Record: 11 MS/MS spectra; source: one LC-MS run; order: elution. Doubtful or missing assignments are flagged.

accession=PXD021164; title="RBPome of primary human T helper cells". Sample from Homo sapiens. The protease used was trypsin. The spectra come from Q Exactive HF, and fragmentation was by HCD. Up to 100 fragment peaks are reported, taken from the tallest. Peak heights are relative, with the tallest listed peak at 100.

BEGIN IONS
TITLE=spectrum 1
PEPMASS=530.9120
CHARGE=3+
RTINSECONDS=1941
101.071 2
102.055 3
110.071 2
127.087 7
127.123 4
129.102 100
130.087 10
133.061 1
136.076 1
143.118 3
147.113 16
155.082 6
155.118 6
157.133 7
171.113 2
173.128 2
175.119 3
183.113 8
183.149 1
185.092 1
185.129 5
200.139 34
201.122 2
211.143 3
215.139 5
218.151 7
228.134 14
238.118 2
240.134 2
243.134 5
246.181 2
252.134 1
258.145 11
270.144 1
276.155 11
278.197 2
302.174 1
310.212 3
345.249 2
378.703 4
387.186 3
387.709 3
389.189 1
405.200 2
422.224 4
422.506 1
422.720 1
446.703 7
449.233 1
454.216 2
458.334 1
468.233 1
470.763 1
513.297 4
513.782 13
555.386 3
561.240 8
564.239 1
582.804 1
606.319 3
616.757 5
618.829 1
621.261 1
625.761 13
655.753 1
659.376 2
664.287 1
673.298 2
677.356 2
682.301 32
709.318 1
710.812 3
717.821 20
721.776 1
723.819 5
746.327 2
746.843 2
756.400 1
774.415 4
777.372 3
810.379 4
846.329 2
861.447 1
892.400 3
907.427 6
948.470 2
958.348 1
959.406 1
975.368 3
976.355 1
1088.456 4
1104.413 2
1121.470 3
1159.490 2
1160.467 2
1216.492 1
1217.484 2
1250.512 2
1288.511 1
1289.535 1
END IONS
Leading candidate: (+57.02)-VALENDDRSEEEK
Certainty: 70%
Close rivals: none of these (30%)
Peak annotations: 147.113 -> y1, 276.155 -> y2, 405.200 -> y3, 777.372 -> y6, 389.189 -> y6++, 892.400 -> y7, 446.703 -> y7++, 1121.470 -> y9, 561.240 -> y9++, 1250.512 -> y10, 625.761 -> y10++, 682.301 -> y11++, 717.821 -> y12++, 228.134 -> b2, 130.087 -> y1-NH3, 258.145 -> y2-H2O, 387.186 -> y3-H2O, 616.757 -> y10-H2O++, 673.298 -> y11-H2O++, 129.102 -> a1, 200.139 -> a2, 157.133 -> internal AL-CO, 185.129 -> internal AL, 215.139 -> internal LE-CO, 243.134 -> internal LE, 102.055 -> imm E

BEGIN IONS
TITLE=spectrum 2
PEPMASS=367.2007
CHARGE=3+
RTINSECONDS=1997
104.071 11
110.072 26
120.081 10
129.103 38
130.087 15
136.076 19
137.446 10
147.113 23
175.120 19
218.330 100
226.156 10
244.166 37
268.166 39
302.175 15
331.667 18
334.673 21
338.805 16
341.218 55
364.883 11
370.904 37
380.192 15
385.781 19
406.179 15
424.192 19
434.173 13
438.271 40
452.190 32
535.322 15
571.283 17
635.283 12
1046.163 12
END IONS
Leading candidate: GT(-18.01)SSHLPPPPK
Certainty: 40%
Close rivals: GTS(-18.01)SHLPPPPK (20%); GTSS(-18.01)HLPPPPK (20%); none of these (20%)
Same sequence; the site is what is uncertain.
Taxon: Homo sapiens
Peak annotations (first sequence): 147.113 -> y1, 244.166 -> y2, 341.218 -> y3, 438.271 -> y4, 535.322 -> y5, 268.166 -> y5++, 452.190 -> b5, 331.667 -> b7++, 380.192 -> b8++, 129.103 -> y1-H2O, 130.087 -> y1-NH3, 226.156 -> y2-H2O, 424.192 -> a5, 110.072 -> imm H

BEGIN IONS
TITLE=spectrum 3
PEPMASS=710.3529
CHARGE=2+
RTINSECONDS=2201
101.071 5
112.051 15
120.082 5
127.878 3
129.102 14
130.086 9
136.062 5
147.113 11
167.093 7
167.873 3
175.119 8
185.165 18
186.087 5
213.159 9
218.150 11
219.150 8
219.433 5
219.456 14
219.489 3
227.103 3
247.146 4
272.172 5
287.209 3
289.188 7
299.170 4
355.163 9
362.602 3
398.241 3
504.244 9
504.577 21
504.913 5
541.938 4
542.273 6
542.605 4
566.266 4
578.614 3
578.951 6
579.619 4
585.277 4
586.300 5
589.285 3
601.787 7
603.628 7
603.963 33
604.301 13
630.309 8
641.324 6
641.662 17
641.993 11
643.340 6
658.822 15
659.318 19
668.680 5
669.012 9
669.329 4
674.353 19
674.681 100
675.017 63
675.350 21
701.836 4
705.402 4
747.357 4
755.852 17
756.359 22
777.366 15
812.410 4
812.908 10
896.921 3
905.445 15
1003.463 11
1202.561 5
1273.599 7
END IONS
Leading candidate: (+57.02)-NNRFSTPEQAAK
Certainty: 30%
Close rivals: none of these (70%)
Peak annotations: 147.113 -> y1, 218.150 -> y2, 289.188 -> y3, 643.340 -> y6, 589.285 -> b4, 777.366 -> b6, 1003.463 -> b8, 566.266 -> b9++, 1202.561 -> b10, 601.787 -> b10++, 1273.599 -> b11, 129.102 -> y1-H2O, 130.086 -> y1-NH3, 701.836 -> precursor-NH3++, 101.071 -> imm Q, 120.082 -> imm F

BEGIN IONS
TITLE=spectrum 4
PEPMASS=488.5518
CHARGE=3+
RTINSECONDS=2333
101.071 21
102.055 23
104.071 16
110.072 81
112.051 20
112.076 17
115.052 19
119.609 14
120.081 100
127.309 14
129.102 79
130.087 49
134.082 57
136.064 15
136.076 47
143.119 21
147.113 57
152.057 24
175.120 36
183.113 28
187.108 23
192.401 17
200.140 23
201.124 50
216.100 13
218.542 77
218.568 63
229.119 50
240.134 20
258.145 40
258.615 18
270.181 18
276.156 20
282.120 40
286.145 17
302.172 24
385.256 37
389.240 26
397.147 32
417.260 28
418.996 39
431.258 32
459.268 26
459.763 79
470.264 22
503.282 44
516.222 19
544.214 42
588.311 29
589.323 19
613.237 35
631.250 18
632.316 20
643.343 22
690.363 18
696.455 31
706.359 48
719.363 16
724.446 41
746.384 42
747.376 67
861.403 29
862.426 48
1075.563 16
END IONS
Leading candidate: SH(+57.02)DFSNSENLEK
Certainty: 40%
Close rivals: (+57.02)-SHDFSNSENLEK (35%); none of these (25%)
Same sequence; the site is what is uncertain.
Peak annotations (first sequence): 147.113 -> y1, 276.156 -> y2, 389.240 -> y3, 503.282 -> y4, 719.363 -> y6, 282.120 -> b2, 397.147 -> b3, 544.214 -> b4, 631.250 -> b5, 129.102 -> y1-H2O, 130.087 -> y1-NH3, 258.145 -> y2-H2O, 613.237 -> b5-H2O, 516.222 -> a4, 102.055 -> imm E, 110.072 -> imm H, 120.081 -> imm F

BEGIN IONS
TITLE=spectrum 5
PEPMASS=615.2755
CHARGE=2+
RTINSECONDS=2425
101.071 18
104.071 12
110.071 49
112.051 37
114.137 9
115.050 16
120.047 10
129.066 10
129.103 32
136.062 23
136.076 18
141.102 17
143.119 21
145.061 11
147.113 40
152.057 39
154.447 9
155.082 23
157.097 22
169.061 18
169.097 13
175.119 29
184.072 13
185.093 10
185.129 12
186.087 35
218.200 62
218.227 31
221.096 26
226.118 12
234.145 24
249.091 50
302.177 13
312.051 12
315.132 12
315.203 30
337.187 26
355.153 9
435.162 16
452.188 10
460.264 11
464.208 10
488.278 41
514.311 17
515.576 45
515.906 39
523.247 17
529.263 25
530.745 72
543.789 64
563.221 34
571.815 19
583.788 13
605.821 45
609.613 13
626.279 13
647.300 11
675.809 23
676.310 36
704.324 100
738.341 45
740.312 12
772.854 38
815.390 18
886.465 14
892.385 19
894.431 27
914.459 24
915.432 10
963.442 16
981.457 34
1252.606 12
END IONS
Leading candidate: M(+15.99)TSGVSQGEW(+3.99)K
Certainty: 90%
Modified residues: oxidation on M1 and oxidation to kynurenine on W10
Matched intensity: 20%
Taxon: Homo sapiens
Peak annotations: 147.113 -> y1, 337.187 -> y2, 523.247 -> y4, 738.341 -> y6, 894.431 -> y8, 981.457 -> y9, 249.091 -> b2, 129.103 -> y1-H2O, 963.442 -> y9-H2O, 185.093 -> b2-CH4SO, 120.047 -> a1, 221.096 -> a2, 101.071 -> imm Q

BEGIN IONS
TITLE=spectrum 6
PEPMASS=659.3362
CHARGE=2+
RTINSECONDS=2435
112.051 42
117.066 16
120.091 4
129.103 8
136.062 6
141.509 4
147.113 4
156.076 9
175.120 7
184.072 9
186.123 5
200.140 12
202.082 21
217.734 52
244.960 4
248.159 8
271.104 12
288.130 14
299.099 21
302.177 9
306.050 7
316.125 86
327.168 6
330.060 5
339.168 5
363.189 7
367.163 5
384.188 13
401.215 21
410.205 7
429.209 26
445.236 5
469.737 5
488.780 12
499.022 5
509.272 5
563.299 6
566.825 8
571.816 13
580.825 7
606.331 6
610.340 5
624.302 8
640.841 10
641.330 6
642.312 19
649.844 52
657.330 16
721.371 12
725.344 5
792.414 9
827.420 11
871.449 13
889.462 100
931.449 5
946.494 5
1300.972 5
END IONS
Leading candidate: (+57.02)-SGNIPAGTTVDTK
Certainty: 70%
Close rivals: none of these (30%)
Peak annotations: 147.113 -> y1, 248.159 -> y2, 363.189 -> y3, 563.299 -> y5, 721.371 -> y7, 792.414 -> y8, 889.462 -> y9, 445.236 -> y9++, 202.082 -> b2, 316.125 -> b3, 429.209 -> b4, 129.103 -> y1-H2O, 871.449 -> y9-H2O, 184.072 -> b2-H2O, 299.099 -> b3-NH3, 117.066 -> a1, 288.130 -> a3, 401.215 -> a4, 327.168 -> internal PAGT

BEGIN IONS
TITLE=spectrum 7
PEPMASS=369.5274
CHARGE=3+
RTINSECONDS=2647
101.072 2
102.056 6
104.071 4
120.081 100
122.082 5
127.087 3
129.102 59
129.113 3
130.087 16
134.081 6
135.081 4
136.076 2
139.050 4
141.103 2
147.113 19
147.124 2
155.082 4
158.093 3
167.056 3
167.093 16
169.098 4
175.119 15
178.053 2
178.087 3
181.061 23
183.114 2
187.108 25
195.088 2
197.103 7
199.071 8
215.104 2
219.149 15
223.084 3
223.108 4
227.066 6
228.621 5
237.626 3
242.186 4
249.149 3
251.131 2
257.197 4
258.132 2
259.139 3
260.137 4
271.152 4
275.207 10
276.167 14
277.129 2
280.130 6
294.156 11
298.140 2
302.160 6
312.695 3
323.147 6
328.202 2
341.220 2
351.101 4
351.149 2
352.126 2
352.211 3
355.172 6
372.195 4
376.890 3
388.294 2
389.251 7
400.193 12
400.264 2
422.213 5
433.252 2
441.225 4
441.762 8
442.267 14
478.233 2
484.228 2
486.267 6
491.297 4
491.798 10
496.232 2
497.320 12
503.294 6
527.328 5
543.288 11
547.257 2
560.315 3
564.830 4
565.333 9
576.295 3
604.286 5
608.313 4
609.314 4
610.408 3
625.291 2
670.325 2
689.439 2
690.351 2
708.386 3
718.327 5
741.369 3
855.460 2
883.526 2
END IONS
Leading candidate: GRE(+57.02)FGNLTR
Certainty: 50%
Close rivals: (+57.02)-GREFGNLTR (20%); none of these (30%)
Same sequence; the site is what is uncertain.
Peak annotations (first sequence): 175.119 -> y1, 276.167 -> y2, 389.251 -> y3, 503.294 -> y4, 560.315 -> y5, 400.193 -> b3, 604.286 -> b5, 718.327 -> b6, 158.093 -> y1-NH3, 259.139 -> y2-NH3, 486.267 -> y4-NH3, 543.288 -> y5-NH3, 690.351 -> y6-NH3, 197.103 -> b2-NH3, 372.195 -> a3, 120.081 -> imm F, 129.113 -> imm R

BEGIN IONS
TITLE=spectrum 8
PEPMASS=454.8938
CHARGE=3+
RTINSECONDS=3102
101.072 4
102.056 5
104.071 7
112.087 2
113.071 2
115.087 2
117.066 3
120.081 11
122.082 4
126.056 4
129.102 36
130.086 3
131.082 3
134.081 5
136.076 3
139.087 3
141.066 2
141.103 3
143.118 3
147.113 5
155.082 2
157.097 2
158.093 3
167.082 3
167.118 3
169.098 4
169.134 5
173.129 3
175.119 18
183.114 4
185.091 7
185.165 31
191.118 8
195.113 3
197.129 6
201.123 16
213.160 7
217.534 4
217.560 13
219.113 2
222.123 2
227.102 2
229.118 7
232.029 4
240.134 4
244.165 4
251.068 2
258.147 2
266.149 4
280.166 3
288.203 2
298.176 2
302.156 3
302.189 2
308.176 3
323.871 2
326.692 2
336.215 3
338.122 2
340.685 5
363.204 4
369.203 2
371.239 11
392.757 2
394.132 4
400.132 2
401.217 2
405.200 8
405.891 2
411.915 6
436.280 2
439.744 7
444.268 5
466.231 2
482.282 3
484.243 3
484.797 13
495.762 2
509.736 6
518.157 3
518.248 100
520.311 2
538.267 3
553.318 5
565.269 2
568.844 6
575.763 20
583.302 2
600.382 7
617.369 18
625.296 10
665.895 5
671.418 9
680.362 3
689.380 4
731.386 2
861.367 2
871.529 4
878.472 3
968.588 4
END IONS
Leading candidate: LVDPERDM(+31.99)SLR
Certainty: 90%
Modified residues: dioxidation on M8
Matched intensity: 35%
Taxon: Homo sapiens
Peak annotations: 175.119 -> y1, 288.203 -> y2, 538.267 -> y4, 405.200 -> y6++, 518.248 -> y8++, 575.763 -> y9++, 625.296 -> y10++, 213.160 -> b2, 158.093 -> y1-NH3, 509.736 -> y8-NH3++, 185.165 -> a2, 102.056 -> imm E, 112.087 -> imm R-NH3

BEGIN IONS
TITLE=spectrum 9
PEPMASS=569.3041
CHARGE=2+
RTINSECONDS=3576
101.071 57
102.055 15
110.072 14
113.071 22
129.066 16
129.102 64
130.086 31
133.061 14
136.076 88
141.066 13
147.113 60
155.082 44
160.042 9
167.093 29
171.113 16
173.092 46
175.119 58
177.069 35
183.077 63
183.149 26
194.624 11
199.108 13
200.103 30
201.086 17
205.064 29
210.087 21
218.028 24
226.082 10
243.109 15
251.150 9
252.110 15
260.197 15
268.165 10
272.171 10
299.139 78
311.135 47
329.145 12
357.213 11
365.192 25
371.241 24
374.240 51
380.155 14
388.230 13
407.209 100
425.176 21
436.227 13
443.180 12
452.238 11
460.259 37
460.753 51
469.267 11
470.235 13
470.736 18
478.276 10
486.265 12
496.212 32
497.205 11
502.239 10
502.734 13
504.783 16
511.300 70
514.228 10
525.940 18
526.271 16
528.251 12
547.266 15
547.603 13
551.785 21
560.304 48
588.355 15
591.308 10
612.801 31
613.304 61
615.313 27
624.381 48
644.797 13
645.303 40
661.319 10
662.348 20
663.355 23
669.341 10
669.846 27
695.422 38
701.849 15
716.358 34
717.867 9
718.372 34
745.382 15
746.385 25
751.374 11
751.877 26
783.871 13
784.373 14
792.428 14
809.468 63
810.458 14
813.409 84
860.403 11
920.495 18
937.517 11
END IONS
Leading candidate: EAQNALHNIK
Certainty: 99%
Modified residues: none
Matched intensity: 39%
Taxon: Homo sapiens
Peak annotations: 147.113 -> y1, 260.197 -> y2, 374.240 -> y3, 511.300 -> y4, 624.381 -> y5, 695.422 -> y6, 809.468 -> y7, 937.517 -> y8, 469.267 -> y8++, 504.783 -> y9++, 201.086 -> b2, 329.145 -> b3, 443.180 -> b4, 514.228 -> b5, 129.102 -> y1-H2O, 130.086 -> y1-NH3, 357.213 -> y3-NH3, 792.428 -> y7-NH3, 920.495 -> y8-NH3, 460.753 -> y8-NH3++, 183.077 -> b2-H2O, 311.135 -> b3-H2O, 425.176 -> b4-H2O, 496.212 -> b5-H2O, 497.205 -> b5-NH3, 860.403 -> b8-H2O, 102.055 -> a1, 173.092 -> a2, 560.304 -> precursor-H2O++, 365.192 -> internal LHN, 436.227 -> internal NALH, 478.276 -> internal LHNI, 101.071 -> imm Q, 110.072 -> imm H

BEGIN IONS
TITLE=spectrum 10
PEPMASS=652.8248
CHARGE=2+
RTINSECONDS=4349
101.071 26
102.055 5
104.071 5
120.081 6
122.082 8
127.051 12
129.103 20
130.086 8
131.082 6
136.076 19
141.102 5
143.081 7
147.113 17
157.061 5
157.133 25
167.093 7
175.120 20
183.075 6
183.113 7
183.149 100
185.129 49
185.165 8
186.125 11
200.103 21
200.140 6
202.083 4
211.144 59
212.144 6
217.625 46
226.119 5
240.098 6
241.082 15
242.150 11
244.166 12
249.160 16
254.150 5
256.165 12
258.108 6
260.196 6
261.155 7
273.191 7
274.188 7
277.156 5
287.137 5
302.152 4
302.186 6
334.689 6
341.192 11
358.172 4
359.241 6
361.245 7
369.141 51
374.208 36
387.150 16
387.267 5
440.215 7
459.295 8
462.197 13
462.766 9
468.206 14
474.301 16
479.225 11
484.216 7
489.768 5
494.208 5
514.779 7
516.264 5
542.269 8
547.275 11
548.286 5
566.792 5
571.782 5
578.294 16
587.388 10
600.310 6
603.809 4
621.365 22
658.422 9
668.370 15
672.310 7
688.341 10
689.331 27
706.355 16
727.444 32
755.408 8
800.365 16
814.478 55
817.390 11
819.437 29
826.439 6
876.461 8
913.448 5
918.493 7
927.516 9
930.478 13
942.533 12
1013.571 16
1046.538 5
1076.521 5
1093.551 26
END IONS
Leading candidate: EEQVIQVW(+31.99)NK
Certainty: 90%
Modified residues: dioxidation on W8
Matched intensity: 22%
Taxon: Homo sapiens
Peak annotations: 147.113 -> y1, 261.155 -> y2, 479.225 -> y3, 578.294 -> y4, 706.355 -> y5, 819.437 -> y6, 918.493 -> y7, 387.150 -> b3, 826.439 -> b7, 129.103 -> y1-H2O, 130.086 -> y1-NH3, 462.197 -> y3-NH3, 689.331 -> y5-NH3, 241.082 -> b2-H2O, 369.141 -> b3-H2O, 468.206 -> b4-H2O, 102.055 -> a1, 101.071 -> imm Q

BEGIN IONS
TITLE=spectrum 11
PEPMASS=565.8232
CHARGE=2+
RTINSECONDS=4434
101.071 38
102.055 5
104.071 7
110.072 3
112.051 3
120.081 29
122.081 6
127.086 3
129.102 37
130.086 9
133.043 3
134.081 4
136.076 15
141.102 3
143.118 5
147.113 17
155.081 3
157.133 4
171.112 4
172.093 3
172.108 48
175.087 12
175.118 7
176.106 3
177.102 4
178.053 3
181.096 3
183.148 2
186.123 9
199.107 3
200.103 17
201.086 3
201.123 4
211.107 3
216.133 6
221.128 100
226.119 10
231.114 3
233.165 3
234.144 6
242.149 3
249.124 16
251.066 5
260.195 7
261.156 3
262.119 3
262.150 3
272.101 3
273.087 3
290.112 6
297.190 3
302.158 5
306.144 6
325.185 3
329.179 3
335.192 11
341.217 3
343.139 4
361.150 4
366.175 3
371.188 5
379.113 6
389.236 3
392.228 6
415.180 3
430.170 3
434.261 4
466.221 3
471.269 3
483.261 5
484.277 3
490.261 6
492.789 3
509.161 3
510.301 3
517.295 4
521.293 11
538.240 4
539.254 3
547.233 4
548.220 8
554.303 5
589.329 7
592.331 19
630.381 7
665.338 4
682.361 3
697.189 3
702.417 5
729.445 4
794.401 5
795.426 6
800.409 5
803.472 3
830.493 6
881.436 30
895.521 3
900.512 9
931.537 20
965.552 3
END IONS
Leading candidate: (+57.02)-AATTVLQELK
Certainty: 70%
Close rivals: none of these (30%)
Peak annotations: 147.113 -> y1, 260.195 -> y2, 389.236 -> y3, 517.295 -> y4, 630.381 -> y5, 729.445 -> y6, 830.493 -> y7, 931.537 -> y8, 200.103 -> b2, 129.102 -> y1-H2O, 130.086 -> y1-NH3, 492.789 -> y9-H2O++, 101.071 -> a1, 172.108 -> a2, 341.217 -> internal VLQ, 371.188 -> internal LQE, 484.277 -> internal LQEL, 102.055 -> imm E